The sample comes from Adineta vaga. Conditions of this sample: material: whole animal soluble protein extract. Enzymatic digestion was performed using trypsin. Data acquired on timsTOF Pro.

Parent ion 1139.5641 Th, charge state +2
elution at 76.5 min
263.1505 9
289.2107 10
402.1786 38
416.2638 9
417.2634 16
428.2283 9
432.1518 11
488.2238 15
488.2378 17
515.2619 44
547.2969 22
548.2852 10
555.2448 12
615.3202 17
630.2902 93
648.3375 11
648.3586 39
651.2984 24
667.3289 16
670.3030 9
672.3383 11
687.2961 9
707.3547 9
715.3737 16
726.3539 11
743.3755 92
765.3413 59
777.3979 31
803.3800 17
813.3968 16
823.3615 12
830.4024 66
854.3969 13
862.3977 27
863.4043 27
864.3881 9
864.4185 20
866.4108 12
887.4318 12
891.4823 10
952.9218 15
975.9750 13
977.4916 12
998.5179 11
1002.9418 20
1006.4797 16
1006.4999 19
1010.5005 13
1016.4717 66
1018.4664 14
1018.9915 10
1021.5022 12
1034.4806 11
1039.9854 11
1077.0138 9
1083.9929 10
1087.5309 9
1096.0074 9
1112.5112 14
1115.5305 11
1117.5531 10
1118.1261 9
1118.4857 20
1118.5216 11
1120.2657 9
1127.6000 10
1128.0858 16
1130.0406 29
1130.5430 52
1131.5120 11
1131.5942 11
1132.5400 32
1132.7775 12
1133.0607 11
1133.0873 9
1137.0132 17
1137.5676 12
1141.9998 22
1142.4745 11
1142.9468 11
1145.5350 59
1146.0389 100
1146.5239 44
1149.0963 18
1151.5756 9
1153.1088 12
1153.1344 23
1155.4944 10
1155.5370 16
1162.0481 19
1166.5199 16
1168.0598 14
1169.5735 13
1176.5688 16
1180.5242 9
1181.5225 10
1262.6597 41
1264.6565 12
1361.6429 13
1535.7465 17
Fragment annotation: none made
Plausible peptides: not identified
Precursor neutral mass: 2277.114 Da